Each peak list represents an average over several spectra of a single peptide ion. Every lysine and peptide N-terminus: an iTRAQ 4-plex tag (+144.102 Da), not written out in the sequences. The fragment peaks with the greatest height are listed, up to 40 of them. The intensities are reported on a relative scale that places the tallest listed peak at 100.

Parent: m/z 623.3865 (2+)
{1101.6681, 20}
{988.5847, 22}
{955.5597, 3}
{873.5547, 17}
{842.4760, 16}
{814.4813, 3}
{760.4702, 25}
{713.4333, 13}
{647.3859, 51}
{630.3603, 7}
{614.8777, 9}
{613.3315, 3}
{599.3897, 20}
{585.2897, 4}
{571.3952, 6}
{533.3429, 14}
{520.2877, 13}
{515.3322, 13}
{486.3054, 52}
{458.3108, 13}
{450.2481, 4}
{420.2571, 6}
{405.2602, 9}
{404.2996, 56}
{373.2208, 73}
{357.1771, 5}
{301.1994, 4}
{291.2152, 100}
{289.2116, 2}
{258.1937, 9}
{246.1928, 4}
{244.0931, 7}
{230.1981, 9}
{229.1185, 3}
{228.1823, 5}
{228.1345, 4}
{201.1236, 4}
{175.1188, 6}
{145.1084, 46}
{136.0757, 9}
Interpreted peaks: y1 291.2152, b2 373.2208, y2 404.2996, b3 486.3054, y4 647.3859, whole tag 145.1084, y5 760.4702, y7 988.5847, b4 599.3897, y6 873.5547, b6 842.4760, y3 533.3429, y3-H2O 515.3322, a3 458.3108, b5 713.4333, precursor-NH3(2+) 614.8777, b1 258.1937, a1 230.1981, y4-NH3 630.3603, internal NE 244.0931, a4 571.3952, internal LNE 357.1771, internal LN 228.1345, internal DL-CO 201.1236, internal DL 229.1185, b7 955.5597, a6 814.4813
First choice: IDLLNELK, probability 80%; else IDLINEIK, probability 15%

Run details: The sample under study is from Plasmodium falciparum. The data were collected using HCD fragmentation.